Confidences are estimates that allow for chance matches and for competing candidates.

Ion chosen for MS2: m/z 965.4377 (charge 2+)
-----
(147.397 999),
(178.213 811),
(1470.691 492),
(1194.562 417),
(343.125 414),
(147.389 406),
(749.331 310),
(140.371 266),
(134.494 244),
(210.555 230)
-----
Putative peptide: SESGVEFSSGITSNQESGK, probability 60%; else another sequence or form, probability 40%
Measured neutral mass: 1928.861 Da
Peaks accounted for: 1470.691 [y14], 1194.562 [y12], 343.125 [b4-H2O], 749.331 [y7]

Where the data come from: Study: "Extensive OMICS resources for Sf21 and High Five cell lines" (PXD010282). The study covers Spodoptera frugiperda and Trichoplusia ni. The sample: strain: High Five; material: cells; extract: tryptic peptides, high pH reversed-phase prefractionated; method: MaxQuant Andromeda peak list, HCD FTMS. Digested with trypsin. Note that fragments of known charge are reported as if singly charged.